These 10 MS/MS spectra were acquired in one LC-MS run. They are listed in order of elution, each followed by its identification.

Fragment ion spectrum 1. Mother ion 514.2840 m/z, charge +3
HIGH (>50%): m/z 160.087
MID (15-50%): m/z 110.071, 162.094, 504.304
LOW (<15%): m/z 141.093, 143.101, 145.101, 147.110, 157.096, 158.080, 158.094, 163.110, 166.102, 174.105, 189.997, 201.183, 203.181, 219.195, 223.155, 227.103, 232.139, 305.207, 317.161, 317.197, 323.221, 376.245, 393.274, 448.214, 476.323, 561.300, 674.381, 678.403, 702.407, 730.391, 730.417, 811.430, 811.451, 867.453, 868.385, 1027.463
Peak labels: y2 232.139 | y4 448.214 | y5 561.300 | y6 674.381 | y7 811.451 | b1 376.245 | b2 504.304 | b4 730.391 | b5 867.453 | y1-NH3 158.094 | a2 476.323 | a4 702.407 | imm(H) 110.071
Sequences that fit:
* [iTRAQ8plex]-AQPEHIISEGR [very high]
PTMs: an iTRAQ 8-plex tag on the N-terminus; Molecular formula: C59[13C]7H109N20[15N]O21; Neutral mass: 1539.830 Da

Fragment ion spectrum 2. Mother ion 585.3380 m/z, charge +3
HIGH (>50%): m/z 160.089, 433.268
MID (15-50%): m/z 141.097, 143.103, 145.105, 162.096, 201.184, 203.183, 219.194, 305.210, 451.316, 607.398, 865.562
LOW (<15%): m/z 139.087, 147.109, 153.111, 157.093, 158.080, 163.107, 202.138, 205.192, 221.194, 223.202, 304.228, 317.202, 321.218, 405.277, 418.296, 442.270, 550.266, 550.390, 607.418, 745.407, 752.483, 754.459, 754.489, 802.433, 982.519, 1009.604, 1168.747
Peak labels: y1 451.316 | y2 550.390 | y3 607.418 | y4 754.489 | y7 1009.604 | b1 433.268 | b4 745.407 | b5 802.433 | b7-H2O 982.519 | a1 405.277
Sequences that fit:
* [iTRAQ8plex]-QPSQGPTFGVK[iTRAQ8plex] [very high]
PTMs: an iTRAQ 8-plex tag on the N-terminus and an iTRAQ 8-plex tag on K11; Molecular formula: C65[13C]14H128N20[15N]2O22; Neutral mass: 1752.992 Da

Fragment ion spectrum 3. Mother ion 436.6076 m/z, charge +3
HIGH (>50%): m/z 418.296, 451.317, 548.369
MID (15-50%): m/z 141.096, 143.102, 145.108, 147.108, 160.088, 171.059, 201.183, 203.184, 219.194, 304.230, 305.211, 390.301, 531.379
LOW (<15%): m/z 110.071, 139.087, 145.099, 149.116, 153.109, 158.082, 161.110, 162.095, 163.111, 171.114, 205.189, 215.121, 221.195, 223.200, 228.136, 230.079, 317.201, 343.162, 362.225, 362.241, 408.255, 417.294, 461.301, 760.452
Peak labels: y1 451.317 | y2 548.369 | b1 418.296 | b2 531.379 | b5 760.452 | a1 390.301 | int. LGG 228.136 | int. GGD 230.079 | int. LGGD 343.162 | tag ion 305.211
Sequences that fit:
* [iTRAQ8plex]-ILGGDPK[iTRAQ8plex] [high]
PTMs: an iTRAQ 8-plex tag on the N-terminus and an iTRAQ 8-plex tag on K7; Molecular formula: C45[13C]14H102N14[15N]2O16; Neutral mass: 1306.801 Da

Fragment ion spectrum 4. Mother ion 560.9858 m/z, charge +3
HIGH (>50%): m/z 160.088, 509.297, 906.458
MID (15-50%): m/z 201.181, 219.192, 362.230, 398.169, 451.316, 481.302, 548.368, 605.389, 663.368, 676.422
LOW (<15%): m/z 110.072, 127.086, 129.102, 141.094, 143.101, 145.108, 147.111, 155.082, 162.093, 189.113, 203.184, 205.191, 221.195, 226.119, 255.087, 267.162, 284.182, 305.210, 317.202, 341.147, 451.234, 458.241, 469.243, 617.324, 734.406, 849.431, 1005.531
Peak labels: y1 451.316 | y2 548.368 | y3 605.389 | y4 676.422 | b1 362.230 | b2 509.297 | b4 663.368 | b5 734.406 | b6 849.431 | b7 906.458 | b8 1005.531 | a2 481.302 | int. PG-CO 127.086 | int. PG 155.082 | tag ion 305.210
Sequences that fit:
* [iTRAQ8plex]-GFPGADGVAGPK[iTRAQ8plex] [very high]
PTMs: an iTRAQ 8-plex tag on the N-terminus and an iTRAQ 8-plex tag on K12; Molecular formula: C62[13C]14H121N19[15N]2O21; Neutral mass: 1679.936 Da

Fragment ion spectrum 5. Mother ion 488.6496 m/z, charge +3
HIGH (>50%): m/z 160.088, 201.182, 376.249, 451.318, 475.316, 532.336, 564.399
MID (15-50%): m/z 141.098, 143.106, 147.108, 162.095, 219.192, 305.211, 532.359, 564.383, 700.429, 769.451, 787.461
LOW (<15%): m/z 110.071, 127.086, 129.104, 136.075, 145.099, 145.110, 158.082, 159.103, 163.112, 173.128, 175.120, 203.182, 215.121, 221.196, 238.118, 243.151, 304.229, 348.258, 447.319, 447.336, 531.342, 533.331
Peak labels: y1 451.318 | y2 564.399 | b1 376.249 | b2 475.316 | b3 532.336 | b5 700.429 | b6 787.461 | b6-H2O 769.451 | a1 348.258 | a2 447.319 | tag ion 305.211
Sequences that fit:
* [iTRAQ8plex]-AVGPASILK[iTRAQ8plex] [very high]
PTMs: an iTRAQ 8-plex tag on the N-terminus and an iTRAQ 8-plex tag on K9; Molecular formula: C53[13C]14H118N16[15N]2O17; Neutral mass: 1462.927 Da

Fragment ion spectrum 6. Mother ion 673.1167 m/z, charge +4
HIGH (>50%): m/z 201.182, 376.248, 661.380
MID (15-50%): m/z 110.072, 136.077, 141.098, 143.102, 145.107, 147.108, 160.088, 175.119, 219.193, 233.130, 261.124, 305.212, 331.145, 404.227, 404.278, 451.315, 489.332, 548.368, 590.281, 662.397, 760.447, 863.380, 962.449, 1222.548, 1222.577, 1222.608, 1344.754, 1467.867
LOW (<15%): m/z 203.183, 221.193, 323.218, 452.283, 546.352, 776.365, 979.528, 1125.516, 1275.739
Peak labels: y1 175.119 | y4 404.227 | y6 590.281 | y8 776.365 | y9 863.380 | y10 962.449 | y11 1125.516 | y12 1222.577 | b1 376.248 | b2 489.332 | b3 546.352 | b4 661.380 | b5 760.447 | b8 1467.867 | int. PY-CO 233.130 | int. PY 261.124 | imm(Y) 136.077 | tag ion 305.212
Sequences that fit:
* [iTRAQ8plex]-AIGDVFQK[iTRAQ8plex]PYVSGEADAASR [very high]
PTMs: an iTRAQ 8-plex tag on the N-terminus and an iTRAQ 8-plex tag on K8; Molecular formula: C105[13C]14H189N31[15N]2O37; Neutral mass: 2688.438 Da

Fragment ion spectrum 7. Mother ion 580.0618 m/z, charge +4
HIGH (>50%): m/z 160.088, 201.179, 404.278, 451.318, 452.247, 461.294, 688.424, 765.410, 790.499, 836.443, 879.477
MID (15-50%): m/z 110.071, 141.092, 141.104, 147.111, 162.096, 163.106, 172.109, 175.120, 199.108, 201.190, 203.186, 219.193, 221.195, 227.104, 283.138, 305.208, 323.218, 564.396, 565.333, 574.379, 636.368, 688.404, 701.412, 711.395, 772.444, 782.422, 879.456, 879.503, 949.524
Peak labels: y1 175.120 | y6 711.395 | y7 782.422 | y8 879.477 | b1 404.278 | b2 461.294 | b3 574.379 | b4 688.424 | y7-NH3 765.410 | int. PGQ 283.138 | imm(H) 110.071
Sequences that fit:
* [iTRAQ8plex]-VGLNFSPGQSFPASQAHLR [high]
PTMs: an iTRAQ 8-plex tag on the N-terminus; Molecular formula: C97[13C]7H161N30[15N]O29; Neutral mass: 2316.218 Da

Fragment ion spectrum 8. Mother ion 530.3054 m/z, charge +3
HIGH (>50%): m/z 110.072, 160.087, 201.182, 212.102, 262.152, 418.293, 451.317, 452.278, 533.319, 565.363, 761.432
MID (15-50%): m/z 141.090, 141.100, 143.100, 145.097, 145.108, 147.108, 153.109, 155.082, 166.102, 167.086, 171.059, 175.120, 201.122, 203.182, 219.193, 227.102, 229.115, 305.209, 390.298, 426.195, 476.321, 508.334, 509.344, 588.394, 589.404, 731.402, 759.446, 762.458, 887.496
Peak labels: y1 175.120 | y2 262.152 | y7 731.402 | y9 887.496 | b1 452.278 | b2 565.363 | b4 759.446 | imm(H) 110.072
Sequences that fit:
* [iTRAQ8plex]-FLHGVIVAADSR [very high]
PTMs: an iTRAQ 8-plex tag on the N-terminus; Molecular formula: C65[13C]7H117N20[15N]O19; Neutral mass: 1587.894 Da

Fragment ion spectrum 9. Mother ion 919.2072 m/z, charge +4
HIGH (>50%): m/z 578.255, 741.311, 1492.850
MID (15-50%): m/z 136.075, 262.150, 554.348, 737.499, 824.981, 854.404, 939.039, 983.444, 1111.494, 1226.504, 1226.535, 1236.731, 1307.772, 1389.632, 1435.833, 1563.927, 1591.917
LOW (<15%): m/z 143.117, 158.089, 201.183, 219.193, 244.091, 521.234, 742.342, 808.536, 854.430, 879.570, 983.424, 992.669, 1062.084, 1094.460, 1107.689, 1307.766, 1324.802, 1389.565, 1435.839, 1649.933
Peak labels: y2 262.150 | y5 521.234 | y6 578.255 | y7 741.311 | y8 854.404 | y9 983.444 | y10 1111.494 | y11 1226.535 | y12 1389.565 | b1 737.499 | b2 808.536 | b3 879.570 | b4 992.669 | b5 1107.689 | b5++ 554.348 | b6 1236.731 | b7 1307.772 | b8 1435.839 | b9 1492.850 | b10 1591.917 | b11++ 824.981 | b13++ 939.039 | y10-NH3 1094.460 | a10 1563.927 | int. DQ 244.091 | imm(Y) 136.075
Sequences that fit:
* [iTRAQ8plex]-K[iTRAQ8plex]AALDEAQGVGLDSTGYYDQEIYGGSDSR [very high]
PTMs: an iTRAQ 8-plex tag on the N-terminus and an iTRAQ 8-plex tag on K1; Molecular formula: C144[13C]14H245N41[15N]2O57; Neutral mass: 3672.800 Da

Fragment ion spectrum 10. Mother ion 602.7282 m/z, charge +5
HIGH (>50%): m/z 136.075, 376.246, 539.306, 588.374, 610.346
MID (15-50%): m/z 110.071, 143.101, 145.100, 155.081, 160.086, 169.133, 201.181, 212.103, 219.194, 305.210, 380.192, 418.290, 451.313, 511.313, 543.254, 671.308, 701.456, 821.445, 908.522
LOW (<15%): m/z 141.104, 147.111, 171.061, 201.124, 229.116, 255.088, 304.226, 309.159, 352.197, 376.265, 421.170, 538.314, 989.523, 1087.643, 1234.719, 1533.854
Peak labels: y1 451.313 | y2 588.374 | y3 701.456 | y7 1087.643 | y8 1234.719 | y11 1533.854 | b1 376.246 | b2 539.306 | b3 610.346 | b6 821.445 | b8 989.523 | a2 511.313 | int. PG 155.081 | int. PGG 212.103 | int. VE 229.116 | int. PGGPA 380.192 | int. FGTD 421.170 | int. PGGPAY 543.254 | imm(H) 110.071 | imm(Y) 136.075 | tag ion 305.210
Sequences that fit:
* [iTRAQ8plex]-AYAPGGPAYQPVVEAFGTDILHK[iTRAQ8plex] [very high]
PTMs: an iTRAQ 8-plex tag on the N-terminus and an iTRAQ 8-plex tag on K23; Molecular formula: C126[13C]14H213N33[15N]2O38; Neutral mass: 3008.605 Da

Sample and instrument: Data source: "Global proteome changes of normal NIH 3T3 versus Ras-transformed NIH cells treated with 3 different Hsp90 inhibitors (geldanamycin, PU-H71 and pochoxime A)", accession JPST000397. Organism of origin: Mus musculus. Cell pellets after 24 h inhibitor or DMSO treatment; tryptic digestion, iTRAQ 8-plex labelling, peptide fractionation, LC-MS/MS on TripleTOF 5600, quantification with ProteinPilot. Sample conditions: material: cultured fibroblast cells; time: 24 h treatment; medium: DMEM with 10% fetal bovine serum; mixed in run: normal NIH-3T3 and Ras-transformed NIH-3T3 cells treated with vehicle (DMSO), geldanamycin, PU-H71 or pochoxime A. The proteins underwent trypsin digestion. The spectra were recorded on TripleTOF 5600.